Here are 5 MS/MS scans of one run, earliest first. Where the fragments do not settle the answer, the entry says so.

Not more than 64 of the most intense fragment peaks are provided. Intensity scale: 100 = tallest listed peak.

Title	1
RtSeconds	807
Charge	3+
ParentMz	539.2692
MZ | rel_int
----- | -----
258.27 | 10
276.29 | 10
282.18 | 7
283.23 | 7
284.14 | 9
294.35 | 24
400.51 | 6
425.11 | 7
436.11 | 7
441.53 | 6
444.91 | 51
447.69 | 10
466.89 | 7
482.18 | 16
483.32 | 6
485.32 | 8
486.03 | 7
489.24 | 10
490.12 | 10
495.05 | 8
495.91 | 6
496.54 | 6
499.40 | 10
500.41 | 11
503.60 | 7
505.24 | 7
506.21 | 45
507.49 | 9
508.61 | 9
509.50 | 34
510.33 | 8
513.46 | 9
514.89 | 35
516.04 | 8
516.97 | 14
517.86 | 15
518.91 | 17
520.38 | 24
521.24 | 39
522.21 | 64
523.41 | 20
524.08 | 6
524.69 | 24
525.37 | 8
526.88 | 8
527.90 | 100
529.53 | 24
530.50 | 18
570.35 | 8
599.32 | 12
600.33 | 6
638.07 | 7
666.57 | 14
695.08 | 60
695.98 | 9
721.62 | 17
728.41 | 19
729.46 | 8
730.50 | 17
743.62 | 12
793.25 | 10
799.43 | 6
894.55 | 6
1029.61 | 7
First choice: GR(me)GGGAEEATEAGR(me)GGR
Confidence in the match: strong
Explained peaks: 294.35 is y6 2+; 444.91 is y9 2+; 509.50 is y10 2+; 638.07 is y13 2+; 666.57 is y14 2+; 695.08 is y15 2+; 520.38 is y16 3+; 599.32 is b7; 728.41 is b8; 1029.61 is b11; 721.62 is b16 2+; 500.41 is y10-H2O 2+; 506.21 is b11-H2O 2+; 600.33 is b7 iso1; 729.46 is b8 iso1

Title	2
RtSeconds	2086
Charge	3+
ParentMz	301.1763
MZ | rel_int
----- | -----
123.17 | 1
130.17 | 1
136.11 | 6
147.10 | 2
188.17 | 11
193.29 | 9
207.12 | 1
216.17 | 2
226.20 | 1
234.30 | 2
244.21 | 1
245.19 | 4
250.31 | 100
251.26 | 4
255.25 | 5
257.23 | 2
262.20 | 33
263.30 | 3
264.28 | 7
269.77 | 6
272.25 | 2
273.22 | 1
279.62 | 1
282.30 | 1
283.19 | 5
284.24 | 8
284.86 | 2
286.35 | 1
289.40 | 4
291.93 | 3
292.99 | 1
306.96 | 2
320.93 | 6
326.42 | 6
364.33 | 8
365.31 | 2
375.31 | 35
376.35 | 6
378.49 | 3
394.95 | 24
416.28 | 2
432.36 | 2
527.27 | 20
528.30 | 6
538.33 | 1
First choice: IHIYLDK
Confidence in the match: very strong
Explained peaks: 147.10 is y1; 262.20 is y2; 375.31 is y3; 188.17 is y3 2+; 269.77 is y4 2+; 326.42 is y5 2+; 394.95 is y6 2+; 364.33 is b3; 527.27 is b4; 264.28 is b4 2+; 320.93 is b5 2+; 245.19 is y2-NH3; 136.11 is immonium Y; 365.31 is b3 iso1; 376.35 is y3 iso1; 528.30 is b4 iso1

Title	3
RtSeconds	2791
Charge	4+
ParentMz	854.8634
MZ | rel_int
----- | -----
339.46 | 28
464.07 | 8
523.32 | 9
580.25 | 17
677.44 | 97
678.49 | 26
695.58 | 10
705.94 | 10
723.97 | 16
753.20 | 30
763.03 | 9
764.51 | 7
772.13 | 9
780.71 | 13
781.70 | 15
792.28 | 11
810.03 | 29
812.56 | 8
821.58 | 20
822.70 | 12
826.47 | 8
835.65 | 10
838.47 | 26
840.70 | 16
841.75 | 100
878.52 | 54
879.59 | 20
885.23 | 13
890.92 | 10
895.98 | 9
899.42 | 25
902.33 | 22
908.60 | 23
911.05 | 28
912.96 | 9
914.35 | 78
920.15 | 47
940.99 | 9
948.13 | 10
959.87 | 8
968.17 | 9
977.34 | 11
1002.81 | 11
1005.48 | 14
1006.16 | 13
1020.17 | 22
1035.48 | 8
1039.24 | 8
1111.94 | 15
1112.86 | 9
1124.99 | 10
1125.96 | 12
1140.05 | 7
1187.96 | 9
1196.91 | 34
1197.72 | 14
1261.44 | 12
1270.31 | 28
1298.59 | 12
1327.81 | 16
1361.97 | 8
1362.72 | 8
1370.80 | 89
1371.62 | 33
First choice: GGSDGYGSGR(me)GFGDGYNGYGGGPGGGNFGGSPGYGGGR(me)
Confidence in the match: very weak
Explained peaks: 523.32 is y5; 580.25 is y6; 677.44 is y7; 339.46 is y7 2+; 764.51 is y8; 821.58 is y9; 878.52 is y10; 908.60 is b10; 753.20 is b16 2+; 810.03 is b17 2+; 838.47 is b18 2+; 920.15 is b19 2+; 977.34 is b21 2+; 1005.48 is b22 2+; 1270.31 is b28 2+; 1298.59 is b29 2+; 1370.80 is b31 2+; 911.05 is b19-H2O 2+; 968.17 is b21-H2O 2+; 1196.91 is b27 2+ or y13; 678.49 is y7 iso1; 822.70 is y9 iso1; 879.59 is y10 iso1

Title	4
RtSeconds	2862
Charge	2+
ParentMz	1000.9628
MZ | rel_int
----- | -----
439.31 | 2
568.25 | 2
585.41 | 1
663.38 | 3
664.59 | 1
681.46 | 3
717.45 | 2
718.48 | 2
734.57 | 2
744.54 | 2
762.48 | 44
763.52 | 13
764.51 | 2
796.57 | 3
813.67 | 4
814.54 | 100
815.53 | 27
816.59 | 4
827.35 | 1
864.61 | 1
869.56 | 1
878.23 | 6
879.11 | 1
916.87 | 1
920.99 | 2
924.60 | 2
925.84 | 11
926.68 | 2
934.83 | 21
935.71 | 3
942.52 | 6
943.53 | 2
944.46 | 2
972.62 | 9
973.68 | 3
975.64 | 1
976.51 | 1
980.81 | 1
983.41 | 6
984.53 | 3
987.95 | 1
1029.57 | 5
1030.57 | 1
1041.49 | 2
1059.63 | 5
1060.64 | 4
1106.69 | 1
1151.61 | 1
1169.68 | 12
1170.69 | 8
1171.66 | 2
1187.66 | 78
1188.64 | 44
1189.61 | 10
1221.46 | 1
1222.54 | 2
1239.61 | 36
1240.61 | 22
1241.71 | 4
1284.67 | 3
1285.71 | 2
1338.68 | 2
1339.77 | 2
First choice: GGEHGPQVPLSQPPEDELD
Confidence in the match: very strong
Explained peaks: 814.54 is y7; 942.52 is y8; 1029.57 is y9; 1239.61 is y11; 1338.68 is y12; 663.38 is b7; 762.48 is b8; 972.62 is b10; 1059.63 is b11; 1187.66 is b12; 1284.67 is b13; 934.83 is b18 2+; 796.57 is y7-H2O; 744.54 is b8-H2O; 1169.68 is b12-H2O; 763.52 is b8 iso1; 815.53 is y7 iso1; 943.53 is y8 iso1; 973.68 is b10 iso1; 1030.57 is y9 iso1; 1060.64 is b11 iso1; 1188.64 is b12 iso1; 1240.61 is y11 iso1; 1285.71 is b13 iso1

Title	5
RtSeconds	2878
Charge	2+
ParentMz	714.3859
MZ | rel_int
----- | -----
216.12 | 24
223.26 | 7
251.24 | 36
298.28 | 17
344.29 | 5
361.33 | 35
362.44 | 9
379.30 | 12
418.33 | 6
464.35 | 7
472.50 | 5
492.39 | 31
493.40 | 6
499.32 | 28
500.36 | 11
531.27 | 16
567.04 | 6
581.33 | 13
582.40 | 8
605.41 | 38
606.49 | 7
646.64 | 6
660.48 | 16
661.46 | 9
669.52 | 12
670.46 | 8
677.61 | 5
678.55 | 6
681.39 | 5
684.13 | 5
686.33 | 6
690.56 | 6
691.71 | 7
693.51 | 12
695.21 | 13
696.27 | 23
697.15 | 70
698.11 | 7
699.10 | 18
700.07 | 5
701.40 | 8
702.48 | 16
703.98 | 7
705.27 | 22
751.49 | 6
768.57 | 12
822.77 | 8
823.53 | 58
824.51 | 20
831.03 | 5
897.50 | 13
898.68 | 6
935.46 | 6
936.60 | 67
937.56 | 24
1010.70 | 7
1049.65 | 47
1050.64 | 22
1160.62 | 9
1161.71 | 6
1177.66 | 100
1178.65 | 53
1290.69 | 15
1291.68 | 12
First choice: HLQIIYEINQ(deam)R
Confidence in the match: strong
Explained peaks: 418.33 is y3; 531.27 is y4; 660.48 is y5; 823.53 is y6; 936.60 is y7; 1049.65 is y8; 1177.66 is y9; 1290.69 is y10; 251.24 is b2; 379.30 is b3; 492.39 is b4; 605.41 is b5; 768.57 is b6; 897.50 is b7; 1010.70 is b8; 1160.62 is y9-NH3; 361.33 is b3-H2O; 751.49 is b6-NH3; 223.26 is a2; 464.35 is a4; 705.27 is precursor-H2O 2+; 362.44 is b3-H2O iso1; 493.40 is b4 iso1; 606.49 is b5 iso1; 661.46 is y5 iso1; 824.51 is y6 iso1; 898.68 is b7 iso1; 937.56 is y7 iso1; 1050.64 is y8 iso1; 1161.71 is y9-NH3 iso1; 1178.65 is y9 iso1; 1291.68 is y10 iso1

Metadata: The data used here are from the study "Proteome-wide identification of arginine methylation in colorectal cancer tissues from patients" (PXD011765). Sample: Homo sapiens. The study maps monomethyl-arginine and asymmetric dimethyl-arginine sites at proteome level in colorectal cancer tissue. Tissue extracts from 10 patients with stage II and III disease were pooled, digested, and methylarginine peptides were enriched with either an MMA or an ADMA motif antibody kit. Each enrichment was analysed by replicate injections. The sample was digested using trypsin. Acquired on LTQ Orbitrap Velos with CID. Fragment m/z values are accurate only to about 0.5.